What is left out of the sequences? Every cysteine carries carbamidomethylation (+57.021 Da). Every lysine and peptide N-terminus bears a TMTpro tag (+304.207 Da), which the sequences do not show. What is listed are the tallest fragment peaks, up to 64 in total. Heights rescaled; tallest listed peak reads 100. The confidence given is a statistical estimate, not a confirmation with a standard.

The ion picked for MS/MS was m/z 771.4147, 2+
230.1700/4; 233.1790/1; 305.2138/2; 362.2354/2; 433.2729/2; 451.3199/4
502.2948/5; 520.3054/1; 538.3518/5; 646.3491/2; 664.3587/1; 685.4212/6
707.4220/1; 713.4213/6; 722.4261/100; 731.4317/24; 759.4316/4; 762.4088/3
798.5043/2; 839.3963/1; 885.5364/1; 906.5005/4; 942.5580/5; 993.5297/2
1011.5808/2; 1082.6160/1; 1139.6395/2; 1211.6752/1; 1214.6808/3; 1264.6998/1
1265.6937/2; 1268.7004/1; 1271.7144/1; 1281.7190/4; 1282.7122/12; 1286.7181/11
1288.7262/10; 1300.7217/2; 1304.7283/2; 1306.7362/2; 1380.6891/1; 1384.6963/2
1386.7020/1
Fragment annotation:
mz,ion
451.3199,y_1
538.3518,y_2
685.4212,y_3
798.5043,y_4
885.5364,y_5
942.5580,y_6
362.2354,b_1
433.2729,b_2
1011.5808,y_7-H3PO4
1082.6160,y_8-H3PO4
502.2948,b_3-H3PO4
646.3491,b_5-H3PO4
759.4316,b_6-H3PO4
839.3963,b_6-H2O
906.5005,b_7-H3PO4
993.5297,b_8-H3PO4
722.4261,precursor-H3PO4²⁺
762.4088,precursor-H2O²⁺
305.2138,whole tag
Best candidate: GAS(ph)GSIFSK
Confidence in the match: 0.98
Runners-up: nothing close
Modified residues: phosphorylation on S3
Calculated monoisotopic mass: 1540.8148 Da
Share of listed intensity explained: 62%
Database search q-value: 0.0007
Order not fixed by the main ion series: none

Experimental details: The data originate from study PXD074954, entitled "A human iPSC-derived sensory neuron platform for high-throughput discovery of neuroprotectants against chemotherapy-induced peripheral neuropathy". The sample comes from Homo sapiens. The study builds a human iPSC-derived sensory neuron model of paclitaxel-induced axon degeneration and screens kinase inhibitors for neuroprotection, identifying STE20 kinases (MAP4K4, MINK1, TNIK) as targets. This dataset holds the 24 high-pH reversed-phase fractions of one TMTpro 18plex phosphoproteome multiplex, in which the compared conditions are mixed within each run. Experimental condition: run type: fraction series; extract: Fe-NTA phosphopeptide enrichment; fraction: 11. Protease: trypsin. Mass spectrometer: Orbitrap Ascend. Fragmentation method: HCD.